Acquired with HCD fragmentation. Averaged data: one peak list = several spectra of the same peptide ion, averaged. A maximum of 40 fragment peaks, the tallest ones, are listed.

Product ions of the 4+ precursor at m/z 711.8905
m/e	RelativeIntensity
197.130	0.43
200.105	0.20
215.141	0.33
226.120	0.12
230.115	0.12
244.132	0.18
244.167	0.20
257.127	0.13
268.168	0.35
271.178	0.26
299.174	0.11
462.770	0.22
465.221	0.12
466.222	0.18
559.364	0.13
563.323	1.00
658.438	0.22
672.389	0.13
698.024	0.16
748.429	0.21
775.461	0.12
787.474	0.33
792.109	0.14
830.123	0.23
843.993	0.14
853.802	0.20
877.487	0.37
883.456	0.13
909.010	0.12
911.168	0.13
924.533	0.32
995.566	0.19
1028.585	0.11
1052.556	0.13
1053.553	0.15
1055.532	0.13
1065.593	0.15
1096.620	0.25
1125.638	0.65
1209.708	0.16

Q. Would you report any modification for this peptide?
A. None.

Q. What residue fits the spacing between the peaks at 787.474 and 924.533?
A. Observed difference: 137.059. Matching residue: histidine (H). Residue mass: 137.059.

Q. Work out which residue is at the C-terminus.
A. Arginine, i.e. R.

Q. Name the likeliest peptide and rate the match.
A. LTAANMLDAKEHGAVILTAHEVTGLIR
Posterior probability: 99%

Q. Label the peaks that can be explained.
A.
m/z 197.130: b2-H2O
m/z 215.141: b2
m/z 226.120: int TAA-H2O
m/z 244.132: int TAA
m/z 257.127: int AAN
m/z 268.168: b3-H2O
m/z 271.178: y2-NH3
m/z 462.770: y8++
m/z 559.364: y5
m/z 672.389: y19+++
m/z 748.429: y21+++
m/z 775.461: y15++
m/z 787.474: y7
m/z 792.109: y22+++
m/z 830.123: y23+++
m/z 843.993: y16++
m/z 853.802: y24+++
m/z 877.487: y25+++
m/z 911.168: y26+++
m/z 924.533: y8
m/z 995.566: y9
m/z 1065.593: y20++
m/z 1096.620: y10
m/z 1209.708: y11

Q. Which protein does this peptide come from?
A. Anaerobic glycerol-3-phosphate dehydrogenase subunit A (glpA, P0A9C0), residues 153 to 179.

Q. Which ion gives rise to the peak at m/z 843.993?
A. The m/z 843.993 peak is y16++, meaning the last 16 residues (HGAVILTAHEVTGLIR), charge 2+.